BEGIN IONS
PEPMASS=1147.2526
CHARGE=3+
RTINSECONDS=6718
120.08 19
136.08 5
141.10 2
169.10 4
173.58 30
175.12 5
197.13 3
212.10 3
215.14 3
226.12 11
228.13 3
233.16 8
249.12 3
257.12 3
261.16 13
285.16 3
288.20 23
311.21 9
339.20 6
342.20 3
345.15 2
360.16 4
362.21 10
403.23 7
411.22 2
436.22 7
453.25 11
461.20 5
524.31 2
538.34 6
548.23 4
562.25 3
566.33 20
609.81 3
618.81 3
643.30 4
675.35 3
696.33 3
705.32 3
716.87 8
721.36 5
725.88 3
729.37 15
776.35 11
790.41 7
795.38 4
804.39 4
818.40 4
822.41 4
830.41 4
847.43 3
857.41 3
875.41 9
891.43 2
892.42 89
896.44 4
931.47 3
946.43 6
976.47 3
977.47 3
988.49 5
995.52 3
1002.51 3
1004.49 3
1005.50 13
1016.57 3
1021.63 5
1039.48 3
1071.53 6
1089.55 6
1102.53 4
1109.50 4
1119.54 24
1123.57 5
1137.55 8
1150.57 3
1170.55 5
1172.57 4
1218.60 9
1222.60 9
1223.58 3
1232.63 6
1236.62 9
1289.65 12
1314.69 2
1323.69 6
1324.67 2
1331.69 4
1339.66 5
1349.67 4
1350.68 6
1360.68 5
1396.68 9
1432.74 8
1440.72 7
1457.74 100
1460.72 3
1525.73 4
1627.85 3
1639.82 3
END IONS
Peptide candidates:
#1 FLTPDFTSLDVLTFAGSGIPAGINIPNYDDLR, probability 99%
Modified residues: none; Formula: C158H239N37O49; Error: +0.4 ppm; Explained intensity: 65%; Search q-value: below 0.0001; Source protein: Dipeptidyl peptidase 3 (Dpp3, Q99KK7); Residues: 368-399; Protein's organism: Mus musculus; Neutral mass: 3438.736 Da; Order not shown by the fragments: F1-L2, P4-F6, S8-D10, L12-S17, G18-I19, P26-D29
Assigned peaks:
1457.74	y13
892.42	y7
1119.54	y9
288.20	y2
566.33	internal-PAGINI
120.08	immonium F
729.37	y13(2+)
1005.50	y8
261.16	b2
1289.65	y11
226.12	internal-PAG
453.25	internal-PAGIN
362.21	b3
1236.62	b11
1218.60	b11-H2O
1137.55	b10
1432.74	b13-H2O
233.16	a2
403.23	y3
1440.72	y13-NH3
339.20	internal-GIPA
1232.63	y10
461.20	internal-TPDF
721.36	b6
1360.68	y12
175.12	y1
136.08	immonium Y
1102.53	y9-NH3
169.10	internal-PA
548.23	internal-PDFTS
822.41	b7
804.39	b7-H2O
360.16	internal-PDF
1331.69	b12-H2O
215.14	internal-LT
212.10	internal-PN
228.13	internal-IN
249.12	internal-FT
1627.85	y15
197.13	internal-LT-H2O
285.16	internal-GIN
141.10	internal-PA-CO

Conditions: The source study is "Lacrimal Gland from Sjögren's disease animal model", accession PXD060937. Source species: Mus musculus. Enzyme: trypsin. Precursors were fragmented using HCD; instrument: Orbitrap Fusion ETD.